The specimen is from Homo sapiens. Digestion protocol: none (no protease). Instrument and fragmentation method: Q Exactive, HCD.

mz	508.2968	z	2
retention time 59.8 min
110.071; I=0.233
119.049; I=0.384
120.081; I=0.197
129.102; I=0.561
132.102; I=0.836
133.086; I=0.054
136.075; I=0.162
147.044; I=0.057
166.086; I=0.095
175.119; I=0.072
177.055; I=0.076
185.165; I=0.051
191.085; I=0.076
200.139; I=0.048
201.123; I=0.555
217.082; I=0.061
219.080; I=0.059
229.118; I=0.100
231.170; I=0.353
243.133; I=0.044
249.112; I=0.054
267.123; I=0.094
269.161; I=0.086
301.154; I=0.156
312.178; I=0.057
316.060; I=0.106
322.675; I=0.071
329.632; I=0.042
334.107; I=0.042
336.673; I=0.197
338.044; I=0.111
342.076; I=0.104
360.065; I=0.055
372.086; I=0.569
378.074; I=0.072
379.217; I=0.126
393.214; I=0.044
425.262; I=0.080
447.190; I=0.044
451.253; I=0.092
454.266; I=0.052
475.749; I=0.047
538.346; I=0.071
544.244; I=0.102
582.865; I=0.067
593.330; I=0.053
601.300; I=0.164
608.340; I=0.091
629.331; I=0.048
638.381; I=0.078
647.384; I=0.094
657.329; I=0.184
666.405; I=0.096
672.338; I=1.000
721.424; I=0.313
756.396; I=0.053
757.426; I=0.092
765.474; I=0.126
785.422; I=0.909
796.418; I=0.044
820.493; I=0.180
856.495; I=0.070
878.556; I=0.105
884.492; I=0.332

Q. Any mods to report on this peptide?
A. Yes, as follows: oxidation on M5.

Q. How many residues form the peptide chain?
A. Peptide length = 9 residues.

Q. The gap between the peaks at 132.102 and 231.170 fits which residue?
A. The difference is 99.068, which corresponds to valine (V), residue mass 99.068.

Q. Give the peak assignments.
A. [(132.102, "y1"), (231.170, "y2"), (301.154, "b5 2+"), (334.107, "internal DM(+15.99)A"), (336.673, "b6 2+"), (393.214, "b7 2+"), (447.190, "internal LDM(+15.99)A"), (454.266, "b4"), (544.244, "internal PLDM(+15.99)A"), (601.300, "b5"), (608.340, "b6-CH4SO"), (657.329, "internal PLDM(+15.99)AL"), (672.338, "b6"), (721.424, "b7-CH4SO"), (757.426, "a7"), (785.422, "b7"), (820.493, "b8-CH4SO"), (856.495, "a8"), (884.492, "b8")]

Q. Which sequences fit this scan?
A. KPLDM(+15.99)ALVL (firm)

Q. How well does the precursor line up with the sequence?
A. Referenced to the computed m/z of 508.2965, the error is +0.7 ppm.

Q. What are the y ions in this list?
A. y1 and y2.